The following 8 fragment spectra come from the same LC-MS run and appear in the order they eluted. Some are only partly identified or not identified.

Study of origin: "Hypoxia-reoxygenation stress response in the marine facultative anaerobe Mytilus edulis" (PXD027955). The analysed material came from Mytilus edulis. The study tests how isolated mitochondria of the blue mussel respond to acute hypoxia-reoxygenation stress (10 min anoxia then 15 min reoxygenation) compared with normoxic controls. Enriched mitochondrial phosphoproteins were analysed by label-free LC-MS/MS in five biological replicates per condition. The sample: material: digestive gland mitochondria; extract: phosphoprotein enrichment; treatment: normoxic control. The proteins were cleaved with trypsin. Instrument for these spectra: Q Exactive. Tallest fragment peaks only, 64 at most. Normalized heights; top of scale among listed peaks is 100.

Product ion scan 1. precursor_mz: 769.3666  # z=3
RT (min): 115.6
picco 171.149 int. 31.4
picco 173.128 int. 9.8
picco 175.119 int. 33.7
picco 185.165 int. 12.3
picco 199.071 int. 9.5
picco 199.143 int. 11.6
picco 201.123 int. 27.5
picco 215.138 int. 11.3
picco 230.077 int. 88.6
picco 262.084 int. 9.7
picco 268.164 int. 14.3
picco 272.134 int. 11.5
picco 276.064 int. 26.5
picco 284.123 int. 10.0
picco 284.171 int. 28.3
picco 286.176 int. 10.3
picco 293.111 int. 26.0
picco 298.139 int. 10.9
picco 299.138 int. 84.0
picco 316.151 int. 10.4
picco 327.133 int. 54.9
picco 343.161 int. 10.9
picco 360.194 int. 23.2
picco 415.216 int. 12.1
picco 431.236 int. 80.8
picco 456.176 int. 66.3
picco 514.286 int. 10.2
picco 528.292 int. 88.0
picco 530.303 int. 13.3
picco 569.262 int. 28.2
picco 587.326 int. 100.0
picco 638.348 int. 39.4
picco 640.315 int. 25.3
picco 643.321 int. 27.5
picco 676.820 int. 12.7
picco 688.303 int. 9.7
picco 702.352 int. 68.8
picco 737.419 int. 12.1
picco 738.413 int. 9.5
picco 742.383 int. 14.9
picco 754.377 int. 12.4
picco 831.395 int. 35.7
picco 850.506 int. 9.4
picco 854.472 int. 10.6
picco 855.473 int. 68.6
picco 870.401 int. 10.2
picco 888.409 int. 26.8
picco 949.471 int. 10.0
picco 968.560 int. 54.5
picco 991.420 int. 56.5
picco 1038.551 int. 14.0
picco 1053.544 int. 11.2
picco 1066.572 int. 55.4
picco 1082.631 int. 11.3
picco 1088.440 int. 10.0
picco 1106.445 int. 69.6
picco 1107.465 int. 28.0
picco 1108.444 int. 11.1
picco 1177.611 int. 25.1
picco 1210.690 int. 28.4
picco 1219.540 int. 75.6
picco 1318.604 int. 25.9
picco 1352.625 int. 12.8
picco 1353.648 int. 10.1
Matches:
1. VVSLDVDC[Carbamidomethyl]VVLDC[Carbamidomethyl]EDGVAANR selected as M+1 | 0.99
Modifications: carbamidomethylation on C8 and carbamidomethylation on C13 | Chemical formula: C94H157N27O36S2 | Intensity explained: 40% | Species: Mytilus edulis
Ion assignments:
picco 171.149 int. 31.4 a_2
picco 173.128 int. 9.8 n/a
picco 175.119 int. 33.7 y_1
picco 185.165 int. 12.3 n/a
picco 199.071 int. 9.5 n/a
picco 199.143 int. 11.6 b_2
picco 201.123 int. 27.5 n/a
picco 215.138 int. 11.3 n/a
picco 230.077 int. 88.6 n/a
picco 262.084 int. 9.7 n/a
picco 268.164 int. 14.3 b_3-H2O
picco 272.134 int. 11.5 y_2-NH3
picco 276.064 int. 26.5 n/a
picco 284.123 int. 10.0 n/a
picco 284.171 int. 28.3 n/a
picco 286.176 int. 10.3 b_3
picco 293.111 int. 26.0 n/a
picco 298.139 int. 10.9 internal SLD-H2O
picco 299.138 int. 84.0 n/a
picco 316.151 int. 10.4 internal SLD
picco 327.133 int. 54.9 n/a
picco 343.161 int. 10.9 internal DGVA
picco 360.194 int. 23.2 n/a
picco 415.216 int. 12.1 internal VSLD
picco 431.236 int. 80.8 y_4
picco 456.176 int. 66.3 n/a
picco 514.286 int. 10.2 b_5
picco 528.292 int. 88.0 n/a
picco 530.303 int. 13.3 y_5
picco 569.262 int. 28.2 n/a
picco 587.326 int. 100.0 y_6
picco 638.348 int. 39.4 n/a
picco 640.315 int. 25.3 n/a
picco 643.321 int. 27.5 n/a
picco 676.820 int. 12.7 n/a
picco 688.303 int. 9.7 n/a
picco 702.352 int. 68.8 y_7
picco 737.419 int. 12.1 n/a
picco 738.413 int. 9.5 n/a
picco 742.383 int. 14.9 n/a
picco 754.377 int. 12.4 n/a
picco 831.395 int. 35.7 y_8
picco 850.506 int. 9.4 n/a
picco 854.472 int. 10.6 n/a
picco 855.473 int. 68.6 n/a
picco 870.401 int. 10.2 b_8-H2O
picco 888.409 int. 26.8 b_8
picco 949.471 int. 10.0 n/a
picco 968.560 int. 54.5 n/a
picco 991.420 int. 56.5 y_9
picco 1038.551 int. 14.0 n/a
picco 1053.544 int. 11.2 n/a
picco 1066.572 int. 55.4 n/a
picco 1082.631 int. 11.3 n/a
picco 1088.440 int. 10.0 y_10-H2O
picco 1106.445 int. 69.6 y_10
picco 1107.465 int. 28.0 n/a
picco 1108.444 int. 11.1 n/a
picco 1177.611 int. 25.1 n/a
picco 1210.690 int. 28.4 n/a
picco 1219.540 int. 75.6 y_11
picco 1318.604 int. 25.9 y_12
picco 1352.625 int. 12.8 n/a
picco 1353.648 int. 10.1 n/a

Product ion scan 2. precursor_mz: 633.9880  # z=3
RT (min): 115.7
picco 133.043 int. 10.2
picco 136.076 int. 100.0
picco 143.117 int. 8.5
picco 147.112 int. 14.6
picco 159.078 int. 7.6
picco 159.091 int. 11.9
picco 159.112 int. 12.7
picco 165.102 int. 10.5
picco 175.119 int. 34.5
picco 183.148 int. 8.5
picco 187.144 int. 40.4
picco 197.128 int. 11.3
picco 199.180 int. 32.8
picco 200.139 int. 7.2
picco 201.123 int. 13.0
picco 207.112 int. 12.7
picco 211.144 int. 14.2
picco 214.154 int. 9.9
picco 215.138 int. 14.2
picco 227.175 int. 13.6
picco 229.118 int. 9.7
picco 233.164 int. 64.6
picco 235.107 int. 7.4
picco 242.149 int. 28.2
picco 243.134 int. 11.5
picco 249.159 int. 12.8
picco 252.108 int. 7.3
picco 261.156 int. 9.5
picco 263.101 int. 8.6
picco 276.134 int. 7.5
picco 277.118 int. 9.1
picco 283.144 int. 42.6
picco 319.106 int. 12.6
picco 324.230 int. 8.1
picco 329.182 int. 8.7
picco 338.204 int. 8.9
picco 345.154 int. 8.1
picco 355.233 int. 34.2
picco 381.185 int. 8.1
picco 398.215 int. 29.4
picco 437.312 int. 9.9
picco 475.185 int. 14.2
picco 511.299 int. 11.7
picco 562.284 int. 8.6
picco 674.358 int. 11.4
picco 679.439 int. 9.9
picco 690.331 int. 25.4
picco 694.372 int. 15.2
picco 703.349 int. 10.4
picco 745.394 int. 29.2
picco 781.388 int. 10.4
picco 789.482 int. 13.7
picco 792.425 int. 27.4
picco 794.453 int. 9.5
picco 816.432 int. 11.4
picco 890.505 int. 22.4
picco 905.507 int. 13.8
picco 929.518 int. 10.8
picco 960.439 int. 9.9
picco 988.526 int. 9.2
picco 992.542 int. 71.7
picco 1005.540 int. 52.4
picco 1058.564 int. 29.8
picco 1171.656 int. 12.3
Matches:
1. FYTGC[Carbamidomethyl]VIEALAYLHNK selected as M+1 | 0.99
Modifications: carbamidomethylation on C5 | Chemical formula: C88H131N21O24S | Intensity explained: 28% | Species: Mytilus edulis
Ion assignments:
picco 133.043 int. 10.2 imm. C(cam)
picco 136.076 int. 100.0 imm. Y
picco 143.117 int. 8.5 n/a
picco 147.112 int. 14.6 y_1
picco 159.078 int. 7.6 n/a
picco 159.091 int. 11.9 n/a
picco 159.112 int. 12.7 n/a
picco 165.102 int. 10.5 n/a
picco 175.119 int. 34.5 n/a
picco 183.148 int. 8.5 n/a
picco 187.144 int. 40.4 n/a
picco 197.128 int. 11.3 n/a
picco 199.180 int. 32.8 n/a
picco 200.139 int. 7.2 n/a
picco 201.123 int. 13.0 n/a
picco 207.112 int. 12.7 n/a
picco 211.144 int. 14.2 n/a
picco 214.154 int. 9.9 n/a
picco 215.138 int. 14.2 n/a
picco 227.175 int. 13.6 n/a
picco 229.118 int. 9.7 n/a
picco 233.164 int. 64.6 n/a
picco 235.107 int. 7.4 n/a
picco 242.149 int. 28.2 n/a
picco 243.134 int. 11.5 n/a
picco 249.159 int. 12.8 n/a
picco 252.108 int. 7.3 n/a
picco 261.156 int. 9.5 y_2
picco 263.101 int. 8.6 n/a
picco 276.134 int. 7.5 n/a
picco 277.118 int. 9.1 n/a
picco 283.144 int. 42.6 a_2
picco 319.106 int. 12.6 internal TGC[Carbamidomethyl]
picco 324.230 int. 8.1 n/a
picco 329.182 int. 8.7 n/a
picco 338.204 int. 8.9 n/a
picco 345.154 int. 8.1 n/a
picco 355.233 int. 34.2 n/a
picco 381.185 int. 8.1 y_3-NH3
picco 398.215 int. 29.4 y_3
picco 437.312 int. 9.9 n/a
picco 475.185 int. 14.2 n/a
picco 511.299 int. 11.7 y_4
picco 562.284 int. 8.6 n/a
picco 674.358 int. 11.4 y_5
picco 679.439 int. 9.9 n/a
picco 690.331 int. 25.4 n/a
picco 694.372 int. 15.2 n/a
picco 703.349 int. 10.4 n/a
picco 745.394 int. 29.2 y_6
picco 781.388 int. 10.4 n/a
picco 789.482 int. 13.7 n/a
picco 792.425 int. 27.4 n/a
picco 794.453 int. 9.5 n/a
picco 816.432 int. 11.4 n/a
picco 890.505 int. 22.4 n/a
picco 905.507 int. 13.8 n/a
picco 929.518 int. 10.8 y_8
picco 960.439 int. 9.9 n/a
picco 988.526 int. 9.2 n/a
picco 992.542 int. 71.7 n/a
picco 1005.540 int. 52.4 n/a
picco 1058.564 int. 29.8 y_9
picco 1171.656 int. 12.3 y_10

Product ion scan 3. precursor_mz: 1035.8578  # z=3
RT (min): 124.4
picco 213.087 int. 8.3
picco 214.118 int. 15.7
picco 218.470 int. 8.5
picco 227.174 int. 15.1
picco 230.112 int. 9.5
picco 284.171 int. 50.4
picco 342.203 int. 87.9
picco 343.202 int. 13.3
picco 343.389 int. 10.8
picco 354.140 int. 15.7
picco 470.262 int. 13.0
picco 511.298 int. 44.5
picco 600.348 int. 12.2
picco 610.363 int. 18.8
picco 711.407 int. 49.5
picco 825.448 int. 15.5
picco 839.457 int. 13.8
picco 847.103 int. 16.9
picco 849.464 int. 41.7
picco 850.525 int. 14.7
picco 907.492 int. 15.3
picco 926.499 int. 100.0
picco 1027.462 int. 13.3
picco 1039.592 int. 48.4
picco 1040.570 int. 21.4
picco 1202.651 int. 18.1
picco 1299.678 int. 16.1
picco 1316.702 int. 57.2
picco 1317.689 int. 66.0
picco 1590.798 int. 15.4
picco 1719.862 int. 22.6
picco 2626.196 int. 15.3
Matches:
1. LLDLQQNVVSEM[Oxidation]ESSVNYLSQTVNIHK selected as M+1 | 0.70
2. LLDLQQNVVSEM[Oxidation]ESSVN[Deamidated]YLSQTVNIHK | 0.20
Species: Mytilus edulis
Ion assignments, taking the likeliest candidate:
picco 213.087 int. 8.3 n/a
picco 214.118 int. 15.7 internal NV
picco 218.470 int. 8.5 n/a
picco 227.174 int. 15.1 b_2
picco 230.112 int. 9.5 internal QT
picco 284.171 int. 50.4 y_2
picco 342.203 int. 87.9 b_3
picco 343.202 int. 13.3 n/a
picco 343.389 int. 10.8 n/a
picco 354.140 int. 15.7 n/a
picco 470.262 int. 13.0 internal LDLQ
picco 511.298 int. 44.5 y_4
picco 600.348 int. 12.2 n/a
picco 610.363 int. 18.8 y_5
picco 711.407 int. 49.5 b_6
picco 825.448 int. 15.5 b_7
picco 839.457 int. 13.8 y_7
picco 847.103 int. 16.9 n/a
picco 849.464 int. 41.7 n/a
picco 850.525 int. 14.7 n/a
picco 907.492 int. 15.3 b_8-NH3
picco 926.499 int. 100.0 y_8
picco 1027.462 int. 13.3 n/a
picco 1039.592 int. 48.4 y_9
picco 1040.570 int. 21.4 n/a
picco 1202.651 int. 18.1 y_10
picco 1299.678 int. 16.1 y_11-NH3
picco 1316.702 int. 57.2 y_11
picco 1317.689 int. 66.0 n/a
picco 1590.798 int. 15.4 n/a
picco 1719.862 int. 22.6 n/a
picco 2626.196 int. 15.3 n/a

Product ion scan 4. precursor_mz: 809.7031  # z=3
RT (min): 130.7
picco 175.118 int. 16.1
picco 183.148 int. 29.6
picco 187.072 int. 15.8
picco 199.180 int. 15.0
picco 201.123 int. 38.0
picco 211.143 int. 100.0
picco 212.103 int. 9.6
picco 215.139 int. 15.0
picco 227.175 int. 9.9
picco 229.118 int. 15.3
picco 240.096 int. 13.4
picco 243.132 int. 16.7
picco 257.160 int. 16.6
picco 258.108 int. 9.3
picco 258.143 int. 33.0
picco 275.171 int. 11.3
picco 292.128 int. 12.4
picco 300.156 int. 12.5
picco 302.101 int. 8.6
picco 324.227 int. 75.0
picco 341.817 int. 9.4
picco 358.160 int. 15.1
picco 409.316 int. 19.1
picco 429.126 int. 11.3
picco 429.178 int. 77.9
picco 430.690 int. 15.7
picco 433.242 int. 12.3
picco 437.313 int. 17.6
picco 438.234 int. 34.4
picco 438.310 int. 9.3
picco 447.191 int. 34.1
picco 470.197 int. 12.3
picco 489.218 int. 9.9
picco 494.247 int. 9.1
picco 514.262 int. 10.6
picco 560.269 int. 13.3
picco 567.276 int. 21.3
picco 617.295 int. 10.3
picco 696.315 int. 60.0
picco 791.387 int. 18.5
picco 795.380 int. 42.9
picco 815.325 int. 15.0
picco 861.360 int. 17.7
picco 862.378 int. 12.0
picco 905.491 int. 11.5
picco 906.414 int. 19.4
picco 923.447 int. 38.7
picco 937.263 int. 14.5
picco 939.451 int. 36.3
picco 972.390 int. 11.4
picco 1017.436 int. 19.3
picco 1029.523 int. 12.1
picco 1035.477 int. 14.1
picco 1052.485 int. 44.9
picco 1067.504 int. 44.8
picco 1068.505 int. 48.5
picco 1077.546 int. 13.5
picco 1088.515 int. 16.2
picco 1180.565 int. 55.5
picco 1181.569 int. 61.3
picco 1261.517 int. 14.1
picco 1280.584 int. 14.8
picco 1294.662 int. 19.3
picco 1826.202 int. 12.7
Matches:
1. EGIM[Oxidation]IGEDVGEDLEQVEEYQK selected as M+1 | 0.99
Modifications: oxidation on M4 | Chemical formula: C102H160N24O42S | Intensity explained: 39% | Species: Mytilus edulis
Ion assignments:
picco 175.118 int. 16.1 n/a
picco 183.148 int. 29.6 n/a
picco 187.072 int. 15.8 b_2
picco 199.180 int. 15.0 n/a
picco 201.123 int. 38.0 n/a
picco 211.143 int. 100.0 n/a
picco 212.103 int. 9.6 n/a
picco 215.139 int. 15.0 n/a
picco 227.175 int. 9.9 n/a
picco 229.118 int. 15.3 n/a
picco 240.096 int. 13.4 n/a
picco 243.132 int. 16.7 n/a
picco 257.160 int. 16.6 y_2-H2O
picco 258.108 int. 9.3 n/a
picco 258.143 int. 33.0 y_2-NH3
picco 275.171 int. 11.3 y_2
picco 292.128 int. 12.4 n/a
picco 300.156 int. 12.5 b_3
picco 302.101 int. 8.6 n/a
picco 324.227 int. 75.0 n/a
picco 341.817 int. 9.4 n/a
picco 358.160 int. 15.1 internal EDL
picco 409.316 int. 19.1 n/a
picco 429.126 int. 11.3 n/a
picco 429.178 int. 77.9 b_4-H2O
picco 430.690 int. 15.7 n/a
picco 433.242 int. 12.3 n/a
picco 437.313 int. 17.6 n/a
picco 438.234 int. 34.4 y_3
picco 438.310 int. 9.3 n/a
picco 447.191 int. 34.1 b_4
picco 470.197 int. 12.3 n/a
picco 489.218 int. 9.9 n/a
picco 494.247 int. 9.1 n/a
picco 514.262 int. 10.6 n/a
picco 560.269 int. 13.3 b_5
picco 567.276 int. 21.3 y_4
picco 617.295 int. 10.3 b_6
picco 696.315 int. 60.0 y_5
picco 791.387 int. 18.5 n/a
picco 795.380 int. 42.9 y_6
picco 815.325 int. 15.0 n/a
picco 861.360 int. 17.7 b_8
picco 862.378 int. 12.0 n/a
picco 905.491 int. 11.5 n/a
picco 906.414 int. 19.4 y_7-NH3
picco 923.447 int. 38.7 y_7
picco 937.263 int. 14.5 n/a
picco 939.451 int. 36.3 n/a
picco 972.390 int. 11.4 n/a
picco 1017.436 int. 19.3 b_10
picco 1029.523 int. 12.1 n/a
picco 1035.477 int. 14.1 y_8-NH3
picco 1052.485 int. 44.9 y_8
picco 1067.504 int. 44.8 n/a
picco 1068.505 int. 48.5 n/a
picco 1077.546 int. 13.5 n/a
picco 1088.515 int. 16.2 n/a
picco 1180.565 int. 55.5 n/a
picco 1181.569 int. 61.3 n/a
picco 1261.517 int. 14.1 b_12
picco 1280.584 int. 14.8 y_10
picco 1294.662 int. 19.3 n/a
picco 1826.202 int. 12.7 n/a

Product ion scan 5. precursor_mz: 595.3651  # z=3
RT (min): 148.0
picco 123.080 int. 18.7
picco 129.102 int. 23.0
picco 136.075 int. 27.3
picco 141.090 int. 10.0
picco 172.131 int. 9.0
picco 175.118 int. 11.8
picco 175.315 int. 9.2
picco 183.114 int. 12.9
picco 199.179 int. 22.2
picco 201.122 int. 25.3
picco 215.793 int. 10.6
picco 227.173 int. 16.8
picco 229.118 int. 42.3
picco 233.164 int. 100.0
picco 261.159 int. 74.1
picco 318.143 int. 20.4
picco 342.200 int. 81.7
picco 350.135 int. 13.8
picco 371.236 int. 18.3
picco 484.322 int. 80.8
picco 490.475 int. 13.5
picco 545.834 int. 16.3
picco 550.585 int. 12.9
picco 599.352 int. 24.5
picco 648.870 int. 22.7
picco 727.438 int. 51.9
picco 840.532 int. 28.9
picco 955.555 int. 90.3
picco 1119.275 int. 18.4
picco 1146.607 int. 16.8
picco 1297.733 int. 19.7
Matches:
1. LFIIDLIDIKDIPVR selected as M+1 | 0.99
Modifications: none | Chemical formula: C85H143N19O22 | Intensity explained: 73% | Species: Mytilus edulis
Ion assignments:
picco 123.080 int. 18.7 n/a
picco 129.102 int. 23.0 n/a
picco 136.075 int. 27.3 n/a
picco 141.090 int. 10.0 n/a
picco 172.131 int. 9.0 n/a
picco 175.118 int. 11.8 y_1
picco 175.315 int. 9.2 n/a
picco 183.114 int. 12.9 n/a
picco 199.179 int. 22.2 internal II-CO
picco 201.122 int. 25.3 internal ID-CO
picco 215.793 int. 10.6 n/a
picco 227.173 int. 16.8 internal II
picco 229.118 int. 42.3 internal ID
picco 233.164 int. 100.0 a_2
picco 261.159 int. 74.1 b_2
picco 318.143 int. 20.4 n/a
picco 342.200 int. 81.7 internal IID
picco 350.135 int. 13.8 n/a
picco 371.236 int. 18.3 y_3
picco 484.322 int. 80.8 y_4
picco 490.475 int. 13.5 n/a
picco 545.834 int. 16.3 n/a
picco 550.585 int. 12.9 n/a
picco 599.352 int. 24.5 y_5
picco 648.870 int. 22.7 y_11++
picco 727.438 int. 51.9 y_6
picco 840.532 int. 28.9 y_7
picco 955.555 int. 90.3 y_8
picco 1119.275 int. 18.4 n/a
picco 1146.607 int. 16.8 n/a
picco 1297.733 int. 19.7 n/a

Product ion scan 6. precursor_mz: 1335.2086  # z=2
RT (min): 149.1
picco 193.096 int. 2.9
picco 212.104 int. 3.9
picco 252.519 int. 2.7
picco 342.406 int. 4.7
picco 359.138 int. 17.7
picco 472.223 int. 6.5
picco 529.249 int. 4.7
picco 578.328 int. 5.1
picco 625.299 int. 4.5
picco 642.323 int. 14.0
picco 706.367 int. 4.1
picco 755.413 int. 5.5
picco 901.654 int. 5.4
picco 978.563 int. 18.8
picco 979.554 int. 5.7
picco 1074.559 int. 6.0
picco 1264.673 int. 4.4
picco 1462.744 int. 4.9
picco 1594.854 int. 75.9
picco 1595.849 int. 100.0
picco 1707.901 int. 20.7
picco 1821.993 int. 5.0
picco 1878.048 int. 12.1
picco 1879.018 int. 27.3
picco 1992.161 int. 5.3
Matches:
1. GYVPNM[Oxidation]LGIIPYAGIDLAIYETLR selected as M+1 | 0.60
2. something unlisted | 0.40
Ion assignments:
picco 193.096 int. 2.9 a_2
picco 212.104 int. 3.9 n/a
picco 252.519 int. 2.7 n/a
picco 342.406 int. 4.7 n/a
picco 359.138 int. 17.7 internal PNM[Oxidation]
picco 472.223 int. 6.5 internal PNM[Oxidation]L
picco 529.249 int. 4.7 n/a
picco 578.328 int. 5.1 n/a
picco 625.299 int. 4.5 n/a
picco 642.323 int. 14.0 n/a
picco 706.367 int. 4.1 n/a
picco 755.413 int. 5.5 n/a
picco 901.654 int. 5.4 n/a
picco 978.563 int. 18.8 y_8
picco 979.554 int. 5.7 n/a
picco 1074.559 int. 6.0 b_10
picco 1264.673 int. 4.4 n/a
picco 1462.744 int. 4.9 b_14
picco 1594.854 int. 75.9 y_14
picco 1595.849 int. 100.0 y_14 isotope
picco 1707.901 int. 20.7 n/a
picco 1821.993 int. 5.0 n/a
picco 1878.048 int. 12.1 y_17
picco 1879.018 int. 27.3 n/a
picco 1992.161 int. 5.3 n/a

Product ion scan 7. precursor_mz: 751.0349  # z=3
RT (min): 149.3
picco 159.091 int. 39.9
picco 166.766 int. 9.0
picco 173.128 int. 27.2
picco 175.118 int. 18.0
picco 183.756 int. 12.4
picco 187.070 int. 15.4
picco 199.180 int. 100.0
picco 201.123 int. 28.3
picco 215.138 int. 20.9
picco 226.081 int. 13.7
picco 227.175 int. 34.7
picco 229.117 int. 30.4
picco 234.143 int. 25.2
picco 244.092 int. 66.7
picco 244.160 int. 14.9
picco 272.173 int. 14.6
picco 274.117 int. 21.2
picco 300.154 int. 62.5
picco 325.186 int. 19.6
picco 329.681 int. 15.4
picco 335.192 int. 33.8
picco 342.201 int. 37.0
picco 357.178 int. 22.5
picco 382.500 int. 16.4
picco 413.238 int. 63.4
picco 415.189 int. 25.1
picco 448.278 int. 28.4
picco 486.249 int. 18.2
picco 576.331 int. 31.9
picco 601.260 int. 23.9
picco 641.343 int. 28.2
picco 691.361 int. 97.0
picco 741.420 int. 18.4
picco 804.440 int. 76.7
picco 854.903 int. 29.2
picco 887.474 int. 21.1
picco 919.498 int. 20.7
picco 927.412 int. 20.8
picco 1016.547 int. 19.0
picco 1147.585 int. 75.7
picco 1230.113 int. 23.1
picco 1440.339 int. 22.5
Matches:
1. LIDALDWLDDEM[Oxidation]LDQITSK selected as M+1 | 0.90
2. LIDALDW[Oxidation]LDDEMLDQITSK selected as M+1 | 0.05
Modifications: oxidation on M12 | Chemical formula: C98H156N22O36S | Intensity explained: 64% | Species: Mytilus edulis
Ion assignments, taking the likeliest candidate:
picco 159.091 int. 39.9 imm. W
picco 166.766 int. 9.0 n/a
picco 173.128 int. 27.2 n/a
picco 175.118 int. 18.0 n/a
picco 183.756 int. 12.4 n/a
picco 187.070 int. 15.4 internal DA
picco 199.180 int. 100.0 a_2
picco 201.123 int. 28.3 internal ID-CO
picco 215.138 int. 20.9 internal IT
picco 226.081 int. 13.7 n/a
picco 227.175 int. 34.7 b_2
picco 229.117 int. 30.4 internal ID
picco 234.143 int. 25.2 y_2
picco 244.092 int. 66.7 internal DQ
picco 244.160 int. 14.9 n/a
picco 272.173 int. 14.6 n/a
picco 274.117 int. 21.2 n/a
picco 300.154 int. 62.5 internal IDA
picco 325.186 int. 19.6 n/a
picco 329.681 int. 15.4 n/a
picco 335.192 int. 33.8 y_3
picco 342.201 int. 37.0 b_3
picco 357.178 int. 22.5 internal LDQ
picco 382.500 int. 16.4 n/a
picco 413.238 int. 63.4 b_4
picco 415.189 int. 25.1 n/a
picco 448.278 int. 28.4 y_4
picco 486.249 int. 18.2 n/a
picco 576.331 int. 31.9 y_5
picco 601.260 int. 23.9 n/a
picco 641.343 int. 28.2 b_6
picco 691.361 int. 97.0 y_6
picco 741.420 int. 18.4 n/a
picco 804.440 int. 76.7 y_7
picco 854.903 int. 29.2 n/a
picco 887.474 int. 21.1 y_8-CH4SO
picco 919.498 int. 20.7 n/a
picco 927.412 int. 20.8 n/a
picco 1016.547 int. 19.0 n/a
picco 1147.585 int. 75.7 n/a
picco 1230.113 int. 23.1 n/a
picco 1440.339 int. 22.5 n/a

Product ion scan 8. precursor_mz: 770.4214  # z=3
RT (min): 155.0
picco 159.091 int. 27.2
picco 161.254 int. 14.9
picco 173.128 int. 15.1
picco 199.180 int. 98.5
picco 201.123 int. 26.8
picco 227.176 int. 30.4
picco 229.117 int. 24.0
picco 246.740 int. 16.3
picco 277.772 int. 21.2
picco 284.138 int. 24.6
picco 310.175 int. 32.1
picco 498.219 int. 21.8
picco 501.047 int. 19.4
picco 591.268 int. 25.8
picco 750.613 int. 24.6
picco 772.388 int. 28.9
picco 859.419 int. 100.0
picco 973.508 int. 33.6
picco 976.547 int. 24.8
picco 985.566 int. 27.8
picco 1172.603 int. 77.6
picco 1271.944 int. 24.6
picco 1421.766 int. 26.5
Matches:
1. IIEALDVPWVSLLSLDSFYK selected as M+1 | 0.90
Modifications: none | Chemical formula: C111H170N22O31 | Intensity explained: 53% | Species: Mytilus edulis
Ion assignments:
picco 159.091 int. 27.2 imm. W
picco 161.254 int. 14.9 n/a
picco 173.128 int. 15.1 internal SL-CO
picco 199.180 int. 98.5 a_2
picco 201.123 int. 26.8 internal SL
picco 227.176 int. 30.4 b_2
picco 229.117 int. 24.0 internal LD
picco 246.740 int. 16.3 n/a
picco 277.772 int. 21.2 n/a
picco 284.138 int. 24.6 internal PW
picco 310.175 int. 32.1 y_2
picco 498.219 int. 21.8 n/a
picco 501.047 int. 19.4 n/a
picco 591.268 int. 25.8 n/a
picco 750.613 int. 24.6 n/a
picco 772.388 int. 28.9 y_6
picco 859.419 int. 100.0 y_7
picco 973.508 int. 33.6 n/a
picco 976.547 int. 24.8 n/a
picco 985.566 int. 27.8 n/a
picco 1172.603 int. 77.6 n/a
picco 1271.944 int. 24.6 n/a
picco 1421.766 int. 26.5 n/a